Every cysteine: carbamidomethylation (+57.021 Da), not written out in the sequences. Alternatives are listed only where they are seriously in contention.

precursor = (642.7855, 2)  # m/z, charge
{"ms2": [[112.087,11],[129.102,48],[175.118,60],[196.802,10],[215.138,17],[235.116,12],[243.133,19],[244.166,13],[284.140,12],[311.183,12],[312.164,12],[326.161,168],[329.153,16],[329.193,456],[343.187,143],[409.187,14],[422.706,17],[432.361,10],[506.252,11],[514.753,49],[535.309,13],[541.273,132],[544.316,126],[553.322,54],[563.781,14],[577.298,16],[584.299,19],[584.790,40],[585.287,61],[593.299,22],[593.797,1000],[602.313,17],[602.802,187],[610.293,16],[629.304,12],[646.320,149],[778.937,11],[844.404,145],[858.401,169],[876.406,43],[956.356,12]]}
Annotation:
y1 175.118
y3 329.193
y5 541.273
b2 343.187
b4 577.298
y3-H2O 311.183
y3-NH3 312.164
y6-H3PO4 610.293
y8-H3PO4 844.404
y8-H3PO4²⁺ 422.706
b2-NH3 326.161
b5-H3PO4 646.320
b7-H3PO4 858.401
parent-H3PO4²⁺ 593.797
internal PH 235.116
R-NH3 immonium 112.087
Plausible peptides:
- WRPHS(+79.97)PDGPR: secure
Chemical formula: C53H78N19O17P; Calculated monoisotopic mass: 1283.5561 Da; Error: +0.3 ppm; Share of listed intensity explained: 75%; Bonds covered: 5 of 9; Protein: GRB10-interacting GYF protein 2 (GIGYF2, Q6Y7W6); Position in protein: 232-241; Species: Homo sapiens; Order not fixed by the main ion series: W1-R2, P3-H4, P6-D7, G8-P9

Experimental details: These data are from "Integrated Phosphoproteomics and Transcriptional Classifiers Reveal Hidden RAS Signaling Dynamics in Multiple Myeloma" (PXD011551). The sample material stems from Homo sapiens. Experimental condition: health: multiple myeloma; strain: AMO-1; extract: phosphopeptide enrichment (Fe3+-IMAC). Proteolytic enzyme: trypsin. The peptide ions were fragmented by HCD; the mass spectrometer was Q Exactive Plus.